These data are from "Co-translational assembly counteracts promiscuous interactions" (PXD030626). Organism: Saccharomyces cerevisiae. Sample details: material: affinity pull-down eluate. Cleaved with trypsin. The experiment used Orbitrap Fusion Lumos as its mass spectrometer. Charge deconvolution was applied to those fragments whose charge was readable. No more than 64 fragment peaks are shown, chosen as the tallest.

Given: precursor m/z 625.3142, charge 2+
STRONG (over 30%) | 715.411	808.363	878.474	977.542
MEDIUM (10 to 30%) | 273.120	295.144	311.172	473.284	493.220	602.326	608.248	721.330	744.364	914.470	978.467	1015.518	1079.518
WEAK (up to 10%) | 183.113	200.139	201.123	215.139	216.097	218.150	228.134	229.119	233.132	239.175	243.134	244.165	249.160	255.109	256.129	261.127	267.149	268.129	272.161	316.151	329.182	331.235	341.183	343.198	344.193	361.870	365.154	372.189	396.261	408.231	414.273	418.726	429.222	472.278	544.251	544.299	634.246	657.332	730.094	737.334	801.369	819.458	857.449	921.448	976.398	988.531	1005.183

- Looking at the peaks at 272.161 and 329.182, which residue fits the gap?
  The gap comes to 57.021. The residue that fits is glycine (G), residue mass 57.021.

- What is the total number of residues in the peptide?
  12 residues long.

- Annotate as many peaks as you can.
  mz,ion
493.220,y4
608.248,y5
721.330,y6
808.363,y7
921.448,y8
978.467,y9
1079.518,y10
272.161,b3
329.182,b4
429.222,y4-CH4SO
544.251,y5-CH4SO
657.332,y6-CH4SO
744.364,y7-CH4SO
857.449,y8-CH4SO
914.470,y9-CH4SO
1015.518,y10-CH4SO
311.172,b4-H2O
244.165,a3
316.151,SLD internal

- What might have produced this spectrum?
  1. AVTGISLDGM(ox)NR (99%)

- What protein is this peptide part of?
  U3 small nucleolar RNA-associated protein 21 (UTP21, Q06078), residues 504 to 515.